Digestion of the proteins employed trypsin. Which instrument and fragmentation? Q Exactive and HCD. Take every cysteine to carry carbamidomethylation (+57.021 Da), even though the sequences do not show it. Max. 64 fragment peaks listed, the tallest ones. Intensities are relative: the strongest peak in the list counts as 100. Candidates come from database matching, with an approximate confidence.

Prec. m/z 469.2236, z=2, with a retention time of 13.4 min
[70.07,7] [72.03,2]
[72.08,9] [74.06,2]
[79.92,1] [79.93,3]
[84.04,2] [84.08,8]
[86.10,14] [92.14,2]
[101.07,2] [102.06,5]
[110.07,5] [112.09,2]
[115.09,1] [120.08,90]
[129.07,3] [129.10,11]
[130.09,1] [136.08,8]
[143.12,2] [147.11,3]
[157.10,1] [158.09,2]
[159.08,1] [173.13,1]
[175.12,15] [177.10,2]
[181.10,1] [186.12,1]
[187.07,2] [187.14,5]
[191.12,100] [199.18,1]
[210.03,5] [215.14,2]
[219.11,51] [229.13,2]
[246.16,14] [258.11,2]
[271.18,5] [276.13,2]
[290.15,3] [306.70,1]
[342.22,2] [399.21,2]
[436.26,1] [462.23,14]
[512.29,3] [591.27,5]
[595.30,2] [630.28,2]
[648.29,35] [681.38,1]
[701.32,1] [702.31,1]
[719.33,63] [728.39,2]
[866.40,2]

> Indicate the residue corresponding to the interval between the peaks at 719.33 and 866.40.
The residue mass of phenylalanine (F) is 147.07, which matches the gap of 147.07.

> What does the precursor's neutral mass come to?
By the relation M = (m/z − 1.00728) × 2, M is 936.433 Da.

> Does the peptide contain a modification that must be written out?
Yes, this peptide carries deamidation on Q7.

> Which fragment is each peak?
immonium E-H2O 84.04
internal-AG-CO 101.07
immonium E 102.06
immonium R-NH3 112.09
immonium F 120.08
internal-AG 129.07
y1-NH3 158.09
internal-GE-CO 159.08
y1 175.12
internal-GE 187.07
a2 191.12
b2 219.11
y2-NH3 229.13
y2 246.16
internal-AGE 258.11
internal-FAG 276.13
b3 290.15
y4 462.23
y5 591.27
y6-H2O 630.28
y6 648.29
y7-H2O 701.32
y7-NH3 702.31
y7 719.33
y8 866.40

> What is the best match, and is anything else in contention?
AFAGESQ[+0.9840]AR - very high